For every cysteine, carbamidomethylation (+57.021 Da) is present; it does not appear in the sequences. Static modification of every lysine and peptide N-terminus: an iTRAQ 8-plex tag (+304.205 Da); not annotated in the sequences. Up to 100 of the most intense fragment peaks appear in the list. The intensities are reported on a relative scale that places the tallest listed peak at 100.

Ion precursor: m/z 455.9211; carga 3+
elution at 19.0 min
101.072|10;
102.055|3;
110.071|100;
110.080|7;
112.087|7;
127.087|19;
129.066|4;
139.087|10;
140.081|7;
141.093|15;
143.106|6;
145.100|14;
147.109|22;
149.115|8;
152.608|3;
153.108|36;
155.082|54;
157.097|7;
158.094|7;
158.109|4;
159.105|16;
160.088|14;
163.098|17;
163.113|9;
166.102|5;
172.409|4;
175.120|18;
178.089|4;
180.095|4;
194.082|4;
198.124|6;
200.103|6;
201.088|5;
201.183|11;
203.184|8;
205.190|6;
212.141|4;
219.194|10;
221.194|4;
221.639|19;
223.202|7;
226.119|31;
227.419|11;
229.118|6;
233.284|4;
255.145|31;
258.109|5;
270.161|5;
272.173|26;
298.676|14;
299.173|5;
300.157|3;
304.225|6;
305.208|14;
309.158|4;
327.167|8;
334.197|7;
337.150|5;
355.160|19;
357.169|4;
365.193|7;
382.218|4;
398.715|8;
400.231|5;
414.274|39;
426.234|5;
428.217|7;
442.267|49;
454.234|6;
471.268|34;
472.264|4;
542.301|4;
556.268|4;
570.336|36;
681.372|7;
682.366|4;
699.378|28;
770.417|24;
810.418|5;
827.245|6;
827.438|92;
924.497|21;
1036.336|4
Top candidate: HPGAEVAQPR
Posterior probability: 0.99
Runners-up: none
Modified residues: only the fixed ones
Formula: C52[13C]7H96N19[15N]O17
Calculated mass: 1364.7468 Da
Precursor mass error: -3.9 ppm
Share of listed intensity explained: 68%
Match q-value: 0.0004
Fragment ions:
| m/z | ion |
|---|---|
| 101.07 | imm Q |
| 102.06 | imm E |
| 110.07 | imm H |
| 112.09 | imm R-NH3 |
| 127.09 | PG-CO internal |
| 129.07 | GA internal |
| 155.08 | PG internal |
| 158.09 | y1-NH3 |
| 175.12 | y1 |
| 198.12 | QP-CO internal |
| 200.10 | AQ internal |
| 201.09 | AE internal |
| 221.64 | b1++ |
| 226.12 | QP internal |
| 229.12 | EV internal |
| 255.15 | y2-NH3 |
| 258.11 | GAE internal |
| 270.16 | b2++ |
| 272.17 | y2 |
| 298.68 | b3++ |
| 299.17 | VAQ internal |
| 300.16 | AEV internal |
| 334.20 | b4++ |
| 355.16 | PGAE internal |
| 382.22 | y3-H2O |
| 398.72 | b5++ |
| 400.23 | y3 |
| 414.27 | a1 |
| 428.22 | EVAQ internal |
| 442.27 | b1 |
| 454.23 | y4-NH3 |
| 471.27 | y4 |
| 570.34 | y5 |
| 681.37 | y6-H2O |
| 699.38 | y6 |
| 770.42 | y7 |
| 810.42 | y8-NH3 |
| 827.44 | y8 |
| 924.50 | y9 |

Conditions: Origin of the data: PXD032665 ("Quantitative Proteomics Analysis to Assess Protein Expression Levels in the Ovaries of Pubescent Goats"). The sample material stems from Capra hircus. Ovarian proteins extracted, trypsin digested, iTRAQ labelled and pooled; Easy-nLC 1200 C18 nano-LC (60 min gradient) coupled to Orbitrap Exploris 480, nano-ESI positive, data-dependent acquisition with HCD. Conditions of this sample: strain: Anhui white goat; material: ovary; itraq mix: prepubertal and pubertal ovaries. Protease: trypsin.